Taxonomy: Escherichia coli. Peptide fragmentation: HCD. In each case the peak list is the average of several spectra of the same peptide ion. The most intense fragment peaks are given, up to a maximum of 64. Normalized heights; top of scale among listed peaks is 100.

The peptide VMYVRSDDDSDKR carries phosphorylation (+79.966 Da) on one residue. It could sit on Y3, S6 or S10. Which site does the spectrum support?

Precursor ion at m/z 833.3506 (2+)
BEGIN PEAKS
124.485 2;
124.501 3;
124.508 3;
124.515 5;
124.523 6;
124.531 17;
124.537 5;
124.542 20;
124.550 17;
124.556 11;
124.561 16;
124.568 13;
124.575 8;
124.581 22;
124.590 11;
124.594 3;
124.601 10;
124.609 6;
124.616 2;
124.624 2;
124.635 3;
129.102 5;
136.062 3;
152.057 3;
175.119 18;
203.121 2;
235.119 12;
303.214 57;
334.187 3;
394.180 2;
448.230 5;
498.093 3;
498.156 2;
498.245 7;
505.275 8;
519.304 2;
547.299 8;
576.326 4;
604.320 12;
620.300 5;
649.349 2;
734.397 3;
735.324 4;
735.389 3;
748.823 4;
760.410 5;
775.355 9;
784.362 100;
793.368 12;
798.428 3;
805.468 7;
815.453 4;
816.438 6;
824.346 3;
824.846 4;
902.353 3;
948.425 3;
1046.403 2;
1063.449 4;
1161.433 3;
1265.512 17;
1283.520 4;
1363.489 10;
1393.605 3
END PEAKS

The peptide is VMYVRS(ph)DDDSDKR; the site is S6. b3 at 394.180 and b5 at 649.349 can be explained by S6 but not by Y3. Putting the modification on S6 matches y4 at 505.275, y5 at 620.300 and y6 at 735.324; putting it on S10 does not.

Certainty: secure
Labelled peaks: 175.119 -> y1, 203.121 -> a2, 303.214 -> y2, 394.180 -> b3, 505.275 -> y4, 620.300 -> y5, 649.349 -> b5, 735.324 -> y6, 784.362 -> precursor-H3PO4++, 824.346 -> precursor-H2O++, 824.846 -> precursor-NH3++, 948.425 -> b8-H3PO4, 1046.403 -> b8, 1063.449 -> b9-H3PO4, 1161.433 -> b9, 1265.512 -> b11-H3PO4, 1363.489 -> b11, 1393.605 -> b12-H3PO4